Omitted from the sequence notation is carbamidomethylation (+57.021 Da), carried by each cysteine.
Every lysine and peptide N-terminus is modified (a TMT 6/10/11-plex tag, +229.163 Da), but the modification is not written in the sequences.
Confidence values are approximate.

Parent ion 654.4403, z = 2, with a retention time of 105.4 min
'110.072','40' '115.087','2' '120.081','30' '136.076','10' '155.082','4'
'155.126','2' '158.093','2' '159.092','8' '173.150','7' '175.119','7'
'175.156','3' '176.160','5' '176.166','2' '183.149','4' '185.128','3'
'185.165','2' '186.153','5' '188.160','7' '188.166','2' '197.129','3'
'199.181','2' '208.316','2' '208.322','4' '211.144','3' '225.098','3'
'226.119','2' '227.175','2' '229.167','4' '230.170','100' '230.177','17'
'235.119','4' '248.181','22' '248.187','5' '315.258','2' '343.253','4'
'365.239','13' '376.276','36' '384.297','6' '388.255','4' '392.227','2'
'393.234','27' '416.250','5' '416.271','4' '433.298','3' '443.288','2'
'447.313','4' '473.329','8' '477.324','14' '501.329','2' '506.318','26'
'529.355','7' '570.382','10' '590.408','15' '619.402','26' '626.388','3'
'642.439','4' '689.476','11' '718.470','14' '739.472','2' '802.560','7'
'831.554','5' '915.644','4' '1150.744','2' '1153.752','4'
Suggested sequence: YLLVLTK, toss-up; alternatively YLIVITK, toss-up
Fragment annotation for the first candidate:
- y1, 376.276
- y2, 477.324
- y3, 590.408
- y4, 689.476
- y5, 802.560
- y6, 915.644
- b1, 393.234
- b2, 506.318
- b3, 619.402
- b4, 718.470
- b5, 831.554
- a1, 365.239
- immonium Y, 136.076
- whole tag, 230.170

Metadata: Organism of origin: Homo sapiens. Sample conditions: run type: fraction series; material: cells; fraction: 8. Proteins were cut into peptides with trypsin. The mass spectrometer used was Q Exactive HF, with HCD as the fragmentation method.